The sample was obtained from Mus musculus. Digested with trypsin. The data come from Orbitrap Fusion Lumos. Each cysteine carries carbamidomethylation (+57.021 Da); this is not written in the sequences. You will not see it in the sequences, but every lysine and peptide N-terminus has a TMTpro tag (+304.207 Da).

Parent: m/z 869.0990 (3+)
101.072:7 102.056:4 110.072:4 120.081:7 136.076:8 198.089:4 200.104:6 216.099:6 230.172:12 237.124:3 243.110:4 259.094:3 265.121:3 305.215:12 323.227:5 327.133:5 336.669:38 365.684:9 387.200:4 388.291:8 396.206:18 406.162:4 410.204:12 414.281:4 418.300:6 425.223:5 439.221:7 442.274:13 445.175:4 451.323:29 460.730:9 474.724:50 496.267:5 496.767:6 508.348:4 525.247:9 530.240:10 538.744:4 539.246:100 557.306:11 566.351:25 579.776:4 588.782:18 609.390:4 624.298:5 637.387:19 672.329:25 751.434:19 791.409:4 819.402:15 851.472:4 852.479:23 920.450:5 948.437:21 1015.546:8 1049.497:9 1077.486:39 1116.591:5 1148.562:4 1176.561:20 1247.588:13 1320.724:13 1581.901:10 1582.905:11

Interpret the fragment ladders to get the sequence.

Neutral mass 2604.275 Da (precursor m/z 869.0990, 3+).

The y ions, taken from the C-terminus, build up from water plus a proton (19.018):
y1 451.323: +432.305 = K(+304.21)
y2 566.351: +115.028 = D
y3 637.387: +71.036 = A
y4 751.434: +114.047 = N
y5 852.479: +101.045 = T
y6 1015.546: +163.067 = Y
y7 1116.591: +101.045 = T
MH+ minus the last y ion: 1488.69 = a stretch that the mass alone does not identify

b ladder (N-terminus first), start = proton (1.007):
b1 442.274: +441.267 = H with the terminal +304.21
b2 557.306: +115.032 = D
b3 672.329: +115.023 = D
b4 819.402: +147.073 = F
b5 948.437: +129.035 = E
b6 1077.486: +129.049 = E
b7 1176.561: +99.075 = V
b8 1247.588: +71.027 = A

Between the cleavages of b 1247.588 and y 1116.591, by the precursor mass: 242.11 = a gap that could be E + L/I, or N + Q

Sequence with mass gaps: HDDFEEVA<gap 242.11>TYTNADK.

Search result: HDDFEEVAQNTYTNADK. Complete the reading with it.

QN accounts for the 242.11 gap (calc. 242.102).
Total: 2604.259 Da calculated, 2604.275 Da from the precursor.

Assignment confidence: 0.99
Annotated peaks:
451.323: y(1)
566.351: y(2)
637.387: y(3)
751.434: y(4)
852.479: y(5)
1015.546: y(6)
1116.591: y(7)
442.274: b(1)
557.306: b(2)
672.329: b(3)
336.669: b(3)^2
819.402: b(4)
410.204: b(4)^2
948.437: b(5)
474.724: b(5)^2
1077.486: b(6)
539.246: b(6)^2
1176.561: b(7)
588.782: b(7)^2
1247.588: b(8)
624.298: b(8)^2
530.240: b(6)-H2O^2
579.776: b(7)-H2O^2
414.281: a(1)
791.409: a(4)
920.450: a(5)
1049.497: a(6)
1148.562: a(7)
198.089: internal NT-H2O
200.104: internal AQ
216.099: internal NT
237.124: internal TY-CO
243.110: internal QN
259.094: internal EE
265.121: internal TY
406.162: internal FEE
101.072: Imm-Q
102.056: Imm-E
110.072: Imm-H
120.081: Imm-F
136.076: Imm-Y
305.215: tag ion